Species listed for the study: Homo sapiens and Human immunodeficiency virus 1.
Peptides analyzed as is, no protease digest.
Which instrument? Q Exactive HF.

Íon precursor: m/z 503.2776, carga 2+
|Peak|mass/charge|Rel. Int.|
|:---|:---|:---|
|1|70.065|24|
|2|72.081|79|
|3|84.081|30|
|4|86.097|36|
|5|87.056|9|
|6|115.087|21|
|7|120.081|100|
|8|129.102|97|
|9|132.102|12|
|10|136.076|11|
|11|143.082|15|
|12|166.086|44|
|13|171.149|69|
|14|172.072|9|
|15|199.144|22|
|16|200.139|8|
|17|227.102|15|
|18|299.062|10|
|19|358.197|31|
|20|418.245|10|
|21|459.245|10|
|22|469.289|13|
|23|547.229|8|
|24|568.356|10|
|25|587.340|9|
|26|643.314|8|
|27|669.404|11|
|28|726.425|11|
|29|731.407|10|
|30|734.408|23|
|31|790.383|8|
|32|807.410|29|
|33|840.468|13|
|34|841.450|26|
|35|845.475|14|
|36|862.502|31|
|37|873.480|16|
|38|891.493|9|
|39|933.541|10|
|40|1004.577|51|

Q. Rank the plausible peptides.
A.
#1 VVNRVTGNF, secure, 99%

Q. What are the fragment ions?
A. F immonium 120.081, V immonium 72.081, a2 171.149, y1 166.086, y7 807.410, b2 199.144, b8 840.468, b4 469.289, b6 669.404, b7 726.425, b5 568.356, GN internal 172.072, N immonium 87.056, y7-NH3 790.383
Probably mixed in: AAKFKTPEL/2 at m/z 502.79, with y1 132.102, b2 143.082, y3 358.197, b4 418.245, y4 459.245, y5 587.340, y6 734.408, y7 862.502, b8 873.480, y8 933.541